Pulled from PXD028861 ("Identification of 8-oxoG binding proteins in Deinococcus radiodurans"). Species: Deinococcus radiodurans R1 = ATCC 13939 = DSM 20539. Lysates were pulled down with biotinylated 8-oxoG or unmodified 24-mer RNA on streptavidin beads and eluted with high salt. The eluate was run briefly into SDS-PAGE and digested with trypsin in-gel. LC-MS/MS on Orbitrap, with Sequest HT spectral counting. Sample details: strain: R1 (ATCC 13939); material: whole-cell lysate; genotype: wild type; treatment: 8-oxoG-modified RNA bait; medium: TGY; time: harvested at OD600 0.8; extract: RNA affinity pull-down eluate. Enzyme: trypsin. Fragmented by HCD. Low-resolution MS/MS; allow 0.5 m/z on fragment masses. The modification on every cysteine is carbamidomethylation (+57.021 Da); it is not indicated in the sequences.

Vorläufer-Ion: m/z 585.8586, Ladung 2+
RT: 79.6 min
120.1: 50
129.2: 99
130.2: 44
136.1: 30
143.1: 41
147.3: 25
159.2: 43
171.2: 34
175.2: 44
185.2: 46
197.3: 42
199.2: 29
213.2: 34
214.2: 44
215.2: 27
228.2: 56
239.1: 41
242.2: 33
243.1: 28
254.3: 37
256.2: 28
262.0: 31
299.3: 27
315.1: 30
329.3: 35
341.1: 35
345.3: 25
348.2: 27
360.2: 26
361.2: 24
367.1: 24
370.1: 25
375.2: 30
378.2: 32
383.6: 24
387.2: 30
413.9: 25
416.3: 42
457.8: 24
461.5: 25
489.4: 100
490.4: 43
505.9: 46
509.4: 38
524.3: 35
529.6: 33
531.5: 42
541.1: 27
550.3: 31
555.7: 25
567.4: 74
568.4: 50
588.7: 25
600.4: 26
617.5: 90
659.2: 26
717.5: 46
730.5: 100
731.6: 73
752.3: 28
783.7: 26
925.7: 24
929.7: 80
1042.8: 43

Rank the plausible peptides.
1. KIDLGDIIGVK (98%)

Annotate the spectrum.
129.2	y1-H2O
147.3	y1
214.2	a2
242.2	b2
329.3	a3
416.3	y4
529.6	y5
925.7	b9
929.7	y9
1042.8	y10

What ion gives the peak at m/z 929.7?
You are looking at y9 at m/z 929.7, which corresponds to the last 9 residues (DLGDIIGVK), charge 1+.

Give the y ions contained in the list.
y1, y4, y5, y9 and y10.